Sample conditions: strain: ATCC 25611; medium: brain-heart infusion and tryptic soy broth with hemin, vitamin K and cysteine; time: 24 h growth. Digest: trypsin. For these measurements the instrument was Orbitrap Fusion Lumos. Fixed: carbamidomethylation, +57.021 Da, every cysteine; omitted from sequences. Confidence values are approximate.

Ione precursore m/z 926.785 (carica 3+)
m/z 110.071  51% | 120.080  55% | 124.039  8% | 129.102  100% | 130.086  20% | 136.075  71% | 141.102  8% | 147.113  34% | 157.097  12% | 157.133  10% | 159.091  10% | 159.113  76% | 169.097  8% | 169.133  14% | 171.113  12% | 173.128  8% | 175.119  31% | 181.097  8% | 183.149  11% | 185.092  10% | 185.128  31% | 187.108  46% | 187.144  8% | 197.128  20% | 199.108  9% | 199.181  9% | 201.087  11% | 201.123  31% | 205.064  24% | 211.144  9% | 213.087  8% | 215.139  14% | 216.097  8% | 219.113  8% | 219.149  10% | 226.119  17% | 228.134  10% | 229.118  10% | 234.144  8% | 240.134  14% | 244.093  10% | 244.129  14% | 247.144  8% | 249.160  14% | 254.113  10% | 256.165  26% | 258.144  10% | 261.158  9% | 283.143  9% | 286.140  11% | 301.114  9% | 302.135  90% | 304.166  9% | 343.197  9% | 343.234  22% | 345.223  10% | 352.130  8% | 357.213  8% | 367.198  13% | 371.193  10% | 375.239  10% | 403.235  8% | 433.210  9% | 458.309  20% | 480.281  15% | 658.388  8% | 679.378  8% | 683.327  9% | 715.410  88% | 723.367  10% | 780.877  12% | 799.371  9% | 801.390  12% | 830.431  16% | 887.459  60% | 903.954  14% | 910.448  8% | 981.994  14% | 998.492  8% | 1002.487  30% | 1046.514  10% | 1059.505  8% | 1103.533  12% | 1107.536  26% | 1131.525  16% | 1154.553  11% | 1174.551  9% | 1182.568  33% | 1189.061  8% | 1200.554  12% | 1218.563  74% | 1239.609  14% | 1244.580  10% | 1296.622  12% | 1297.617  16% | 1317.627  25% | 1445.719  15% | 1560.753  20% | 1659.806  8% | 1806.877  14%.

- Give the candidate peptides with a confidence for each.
  SVDLGTNEGVFVDKVSEDGN(deam)GAEIGLR
Certainty: 0.99

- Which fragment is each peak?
  y1 (175.119), y3 (345.223), y4 (458.309), y6 (658.388), y7 (715.410), y8 (830.431), y9 (887.459), y10 (1002.487), y11 (1131.525), y12 (1218.563), y13 (1317.627), y14 (1445.719), y14++ (723.367), y15 (1560.753), y15++ (780.877), y16 (1659.806), y17 (1806.877), y17++ (903.954), y19++ (981.994), y20++ (1046.514), y21++ (1103.533), y23++ (1182.568), y25++ (1296.622), b2 (187.108), b3 (302.135), y12-H2O (1200.554), b2-H2O (169.097), a2 (159.113), GV-CO internal (129.102), GV internal (157.097), LG internal (171.113), AE internal (201.087), DL-CO internal (201.123), TN internal (216.097), VF-CO internal (219.149), DL internal (229.118), NE internal (244.093), DK internal (244.129), VF internal (247.144), DLG internal (286.140), NEG internal (301.114), GVF internal (304.166), VDK internal (343.197), GAEI internal (371.193), GVFV internal (403.235), EGVF internal (433.210), imm. F (120.080)

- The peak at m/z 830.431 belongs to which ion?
  m/z 830.431, ion y8, the last 8 residues (NGAEIGLR), charge 1+.

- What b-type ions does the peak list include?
  b2 and b3.

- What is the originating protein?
  Deoxyribonuclease HsdR (CTM58_00670, A0A2M8TS53), residues 300 to 326; number of other genes with the same peptide: 8.

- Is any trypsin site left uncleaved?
  Yes: after K14 (1 in all).